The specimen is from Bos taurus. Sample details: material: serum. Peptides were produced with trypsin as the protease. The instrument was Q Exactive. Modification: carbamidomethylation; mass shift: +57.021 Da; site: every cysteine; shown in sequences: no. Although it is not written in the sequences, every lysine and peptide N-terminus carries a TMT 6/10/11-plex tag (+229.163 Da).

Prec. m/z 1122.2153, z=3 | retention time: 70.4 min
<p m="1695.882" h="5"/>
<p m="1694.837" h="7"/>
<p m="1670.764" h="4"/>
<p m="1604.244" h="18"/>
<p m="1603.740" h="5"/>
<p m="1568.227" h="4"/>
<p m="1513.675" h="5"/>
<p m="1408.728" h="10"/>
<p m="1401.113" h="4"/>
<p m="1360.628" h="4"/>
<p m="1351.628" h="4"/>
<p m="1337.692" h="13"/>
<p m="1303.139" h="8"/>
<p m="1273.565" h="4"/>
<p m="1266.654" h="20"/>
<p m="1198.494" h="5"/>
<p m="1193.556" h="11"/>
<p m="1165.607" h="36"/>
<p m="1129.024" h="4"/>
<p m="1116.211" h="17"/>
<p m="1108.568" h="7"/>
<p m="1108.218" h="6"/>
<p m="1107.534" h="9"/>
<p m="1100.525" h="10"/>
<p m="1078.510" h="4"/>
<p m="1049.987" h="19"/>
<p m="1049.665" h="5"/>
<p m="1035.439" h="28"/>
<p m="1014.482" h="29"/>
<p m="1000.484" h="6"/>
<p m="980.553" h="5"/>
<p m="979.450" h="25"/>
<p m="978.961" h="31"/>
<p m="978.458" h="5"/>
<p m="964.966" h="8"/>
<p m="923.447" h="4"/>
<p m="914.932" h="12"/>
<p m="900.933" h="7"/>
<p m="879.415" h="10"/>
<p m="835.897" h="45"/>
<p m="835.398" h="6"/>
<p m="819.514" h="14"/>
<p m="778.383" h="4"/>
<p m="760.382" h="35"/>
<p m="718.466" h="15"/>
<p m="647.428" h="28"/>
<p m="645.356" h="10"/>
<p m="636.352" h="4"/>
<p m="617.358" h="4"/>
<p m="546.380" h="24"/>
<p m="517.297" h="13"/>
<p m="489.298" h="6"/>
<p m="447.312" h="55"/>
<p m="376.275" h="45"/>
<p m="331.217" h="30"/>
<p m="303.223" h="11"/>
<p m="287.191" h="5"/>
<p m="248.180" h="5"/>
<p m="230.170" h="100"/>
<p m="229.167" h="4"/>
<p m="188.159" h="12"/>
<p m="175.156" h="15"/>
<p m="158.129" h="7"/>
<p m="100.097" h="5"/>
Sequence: TWQDCDYKDSAQAATGECTATVAK
Certainty: firm
Chemical formula: C134[13C]12H229N34[15N]3O49S2 | Theoretical neutral mass: 3363.6320 Da | Precursor error: -2.4 ppm | Matched intensity: 75% | Bonds covered: 22 of 23 | Taxon: Bos taurus | Measured neutral mass: 3363.624 Da | Order taken from the database: C5-D6
Fragment matches: [(230.17, "cleaved tag"), (303.22, "a1"), (331.22, "b1"), (376.28, "y1"), (447.31, "y2"), (489.30, "a2"), (517.30, "b2"), (546.38, "y3"), (617.36, "a3"), (636.35, "int(DYK)"), (645.36, "b3"), (647.43, "y4"), (718.47, "y5"), (760.38, "b4"), (778.38, "b8(2+)"), (819.51, "y6"), (835.90, "b9(2+)"), (879.42, "b10(2+)"), (914.93, "b11(2+)"), (978.96, "b12(2+)"), (1014.48, "b13(2+)"), (1035.44, "b6"), (1100.53, "b15(2+)"), (1116.21, "p-H2O(3+)"), (1129.02, "b16(2+)"), (1165.61, "y9"), (1193.56, "b17(2+)"), (1198.49, "b7"), (1266.65, "y10"), (1273.57, "b18(2+)"), (1303.14, "y20(2+)"), (1337.69, "y11"), (1408.73, "y12")]